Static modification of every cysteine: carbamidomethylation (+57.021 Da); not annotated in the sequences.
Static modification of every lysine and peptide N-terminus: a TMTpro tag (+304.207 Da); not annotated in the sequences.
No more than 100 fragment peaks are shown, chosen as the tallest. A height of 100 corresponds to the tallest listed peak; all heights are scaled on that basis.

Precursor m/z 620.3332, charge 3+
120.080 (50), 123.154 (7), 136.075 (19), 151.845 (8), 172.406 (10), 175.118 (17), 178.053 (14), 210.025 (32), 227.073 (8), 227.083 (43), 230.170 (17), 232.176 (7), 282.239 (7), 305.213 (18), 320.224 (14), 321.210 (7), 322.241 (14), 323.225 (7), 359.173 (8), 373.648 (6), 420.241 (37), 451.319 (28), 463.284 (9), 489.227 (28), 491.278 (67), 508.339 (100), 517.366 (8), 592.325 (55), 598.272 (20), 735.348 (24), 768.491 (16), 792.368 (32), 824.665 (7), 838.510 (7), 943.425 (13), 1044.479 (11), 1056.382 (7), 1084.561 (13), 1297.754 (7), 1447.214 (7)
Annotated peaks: 451.319 y(1) | 508.339 y(2) | 768.491 y(4) | 420.241 b(1) | 491.278 b(2) | 735.348 b(4) | 792.368 b(5) | 463.284 a(2) | 592.325 a(3) | 120.080 immonium F | 305.213 tag ion
Leading candidate: DAEDGNANFLGK (confident)
Modified residues: only the fixed ones
Calculated mass: 1857.9718 Da
Precursor error: +3.2 ppm
Measured neutral mass: 1857.978 Da

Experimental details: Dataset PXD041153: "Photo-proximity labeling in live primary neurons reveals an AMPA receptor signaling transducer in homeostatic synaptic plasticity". Species sampled: Rattus norvegicus. Sample details: material: primary neurons. Digestion was done with trypsin. Data acquired on Orbitrap Exploris 480. Peaks come from MaxQuant's processed lists, in which most multiply charged fragments are given as 1+.